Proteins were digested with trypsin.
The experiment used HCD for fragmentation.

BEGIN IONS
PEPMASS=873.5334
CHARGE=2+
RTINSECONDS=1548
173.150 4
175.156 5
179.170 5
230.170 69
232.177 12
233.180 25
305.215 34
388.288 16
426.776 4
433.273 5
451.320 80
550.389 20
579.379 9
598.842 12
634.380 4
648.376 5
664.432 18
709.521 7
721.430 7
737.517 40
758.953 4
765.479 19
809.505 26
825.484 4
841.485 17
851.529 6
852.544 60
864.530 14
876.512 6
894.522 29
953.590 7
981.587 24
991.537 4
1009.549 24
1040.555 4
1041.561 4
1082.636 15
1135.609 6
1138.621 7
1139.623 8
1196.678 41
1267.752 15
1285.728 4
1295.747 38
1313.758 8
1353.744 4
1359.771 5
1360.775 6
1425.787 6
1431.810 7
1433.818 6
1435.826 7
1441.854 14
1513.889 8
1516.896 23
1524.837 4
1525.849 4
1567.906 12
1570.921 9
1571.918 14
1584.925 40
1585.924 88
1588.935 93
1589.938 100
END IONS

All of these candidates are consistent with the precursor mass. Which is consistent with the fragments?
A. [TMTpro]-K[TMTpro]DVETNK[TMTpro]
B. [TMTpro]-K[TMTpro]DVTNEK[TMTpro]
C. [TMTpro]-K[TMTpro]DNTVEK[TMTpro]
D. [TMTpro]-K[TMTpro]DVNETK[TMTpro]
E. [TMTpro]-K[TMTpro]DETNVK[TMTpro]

Candidate E.

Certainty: 99%
Matched peaks: 305.215 [whole tag] | 451.320 [y1] | 550.389 [y2] | 598.842 [b5²⁺] | 648.376 [b6²⁺] | 664.432 [y3] | 709.521 [a1] | 737.517 [b1] | 765.479 [y4] | 852.544 [b2] | 864.530 [precursor-H2O²⁺] | 876.512 [y5-H2O] | 894.522 [y5] | 953.590 [a3] | 981.587 [b3] | 991.537 [y6-H2O] | 1009.549 [y6] | 1082.636 [b4] | 1196.678 [b5] | 1267.752 [a6] | 1295.747 [b6]